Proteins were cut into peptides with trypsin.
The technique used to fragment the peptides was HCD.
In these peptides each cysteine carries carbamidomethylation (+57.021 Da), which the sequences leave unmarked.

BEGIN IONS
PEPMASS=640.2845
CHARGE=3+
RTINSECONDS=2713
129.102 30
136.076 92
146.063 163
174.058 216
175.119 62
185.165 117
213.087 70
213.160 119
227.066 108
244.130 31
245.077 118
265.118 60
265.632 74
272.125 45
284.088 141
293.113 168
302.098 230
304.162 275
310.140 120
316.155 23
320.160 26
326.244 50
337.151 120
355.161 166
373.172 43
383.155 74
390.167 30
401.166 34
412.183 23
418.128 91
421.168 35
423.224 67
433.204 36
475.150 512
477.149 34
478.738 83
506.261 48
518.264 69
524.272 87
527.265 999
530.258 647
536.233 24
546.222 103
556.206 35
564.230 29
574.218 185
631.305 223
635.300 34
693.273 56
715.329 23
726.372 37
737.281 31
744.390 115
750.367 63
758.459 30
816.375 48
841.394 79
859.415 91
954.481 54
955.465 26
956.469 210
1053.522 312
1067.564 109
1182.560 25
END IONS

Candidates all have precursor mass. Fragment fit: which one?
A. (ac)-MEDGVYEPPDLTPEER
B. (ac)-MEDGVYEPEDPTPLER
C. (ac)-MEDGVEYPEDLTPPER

The answer is (ac)-MEDGVYEPPDLTPEER, option A. Counting the matched b and y ions gives 19 for A, 12 for B and 10 for C.

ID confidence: 0.99
Fragment ions: 136.076 [immonium Y], 146.063 [a1+], 174.058 [b1+], 175.119 [y1+], 213.087 [internal-PD], 227.066 [internal-ED-H2O], 245.077 [internal-ED], 265.118 [internal-YE-CO], 265.632 [y4++], 272.125 [internal-DGV], 284.088 [internal-EDG-H2O], 293.113 [internal-YE], 302.098 [internal-EDG], 304.162 [y2+], 310.140 [internal-PPD], 316.155 [y5++], 320.160 [internal-GVY], 390.167 [internal-YEP], 401.166 [internal-EDGV], 418.128 [b3+], 423.224 [internal-PPDL], 433.204 [y3+], 475.150 [b4+], 478.738 [y8++], 518.264 [y9-H2O++], 524.272 [internal-PPDLT], 527.265 [y9++], 530.258 [y4+], 546.222 [a5+], 556.206 [b5-H2O+], 574.218 [b5+], 631.305 [y5+], 726.372 [y6-H2O+], 737.281 [b6+], 744.390 [y6+], 859.415 [y7+], 956.469 [y8+], 1053.522 [y9+], 1182.560 [y10+]